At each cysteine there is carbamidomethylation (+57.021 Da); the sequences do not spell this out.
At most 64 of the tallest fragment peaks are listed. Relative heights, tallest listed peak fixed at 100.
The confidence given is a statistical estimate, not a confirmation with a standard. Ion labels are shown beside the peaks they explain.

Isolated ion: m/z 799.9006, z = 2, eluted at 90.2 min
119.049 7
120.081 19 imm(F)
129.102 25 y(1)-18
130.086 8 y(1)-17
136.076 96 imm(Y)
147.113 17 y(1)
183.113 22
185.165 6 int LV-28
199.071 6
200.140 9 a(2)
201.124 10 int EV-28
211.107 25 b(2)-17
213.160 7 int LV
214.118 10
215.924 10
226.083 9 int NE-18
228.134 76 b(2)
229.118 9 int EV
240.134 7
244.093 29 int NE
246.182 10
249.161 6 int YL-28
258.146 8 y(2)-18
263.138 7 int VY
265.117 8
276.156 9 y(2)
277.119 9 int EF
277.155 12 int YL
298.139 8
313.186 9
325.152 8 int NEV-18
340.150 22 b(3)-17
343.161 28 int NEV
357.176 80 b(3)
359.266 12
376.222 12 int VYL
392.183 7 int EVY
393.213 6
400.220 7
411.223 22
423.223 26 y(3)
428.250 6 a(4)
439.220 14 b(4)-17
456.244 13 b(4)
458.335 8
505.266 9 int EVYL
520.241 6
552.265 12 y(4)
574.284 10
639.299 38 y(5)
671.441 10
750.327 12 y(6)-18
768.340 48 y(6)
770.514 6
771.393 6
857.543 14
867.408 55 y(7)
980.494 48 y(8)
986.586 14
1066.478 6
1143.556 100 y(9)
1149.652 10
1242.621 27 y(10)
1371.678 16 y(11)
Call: LNEVYLVESEFEK
Certainty: almost certain
Mods: none; Calculated monoisotopic mass: 1597.7876 Da; Precursor mass error: -0.6 ppm; Share of listed intensity explained: 81%; From protein: Peptide cleavage/export ABC transporter (IGS65_006450, A0AAX1K0V4); Protein's organism: Streptococcus mutans; Stretches of unproven order: L1-N2

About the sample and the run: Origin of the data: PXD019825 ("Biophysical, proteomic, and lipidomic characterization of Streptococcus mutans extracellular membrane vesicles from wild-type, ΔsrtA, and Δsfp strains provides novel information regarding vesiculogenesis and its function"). Sample: Streptococcus mutans serotype C. Experimental condition: material: cytoplasmic membrane; medium: Terleckyj defined medium; genotype: srtA deletion. Proteins were cut into peptides with trypsin. Instrument of acquisition: Q Exactive HF.